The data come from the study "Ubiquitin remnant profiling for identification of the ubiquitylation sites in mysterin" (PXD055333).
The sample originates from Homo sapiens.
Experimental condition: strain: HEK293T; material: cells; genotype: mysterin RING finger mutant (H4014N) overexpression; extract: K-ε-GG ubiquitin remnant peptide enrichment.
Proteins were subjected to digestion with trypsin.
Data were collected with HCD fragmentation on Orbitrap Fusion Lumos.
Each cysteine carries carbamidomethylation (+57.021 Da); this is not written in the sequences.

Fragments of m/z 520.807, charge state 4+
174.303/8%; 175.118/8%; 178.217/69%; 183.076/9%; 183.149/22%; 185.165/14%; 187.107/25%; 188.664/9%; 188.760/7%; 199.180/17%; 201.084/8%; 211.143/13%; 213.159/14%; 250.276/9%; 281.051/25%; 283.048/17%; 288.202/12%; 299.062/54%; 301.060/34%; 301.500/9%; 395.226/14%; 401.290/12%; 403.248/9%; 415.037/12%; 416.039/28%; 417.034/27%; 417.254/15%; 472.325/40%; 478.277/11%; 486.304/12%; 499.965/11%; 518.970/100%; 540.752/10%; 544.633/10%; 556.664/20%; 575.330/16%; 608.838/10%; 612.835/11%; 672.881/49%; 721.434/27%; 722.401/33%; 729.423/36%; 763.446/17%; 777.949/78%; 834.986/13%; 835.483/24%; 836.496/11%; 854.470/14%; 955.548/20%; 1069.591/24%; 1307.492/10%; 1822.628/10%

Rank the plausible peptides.
EAVILPIKFPHLFTGK(gg)R [0.98]

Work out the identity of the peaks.
175.118 → y1
183.076 → b2-H2O
201.084 → b2
395.226 → b4-H2O
417.254 → y2
518.970 → y12+++
556.664 → y13+++
575.330 → y4
608.838 → y9++
672.881 → y10++
722.401 → y5
729.423 → y11++
777.949 → y12++
835.483 → y6
1069.591 → y8

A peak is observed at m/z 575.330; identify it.
m/z 575.330 represents y4, namely the last 4 residues (TGKR), charge 1+.

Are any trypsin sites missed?
Uncut after K8; total 1.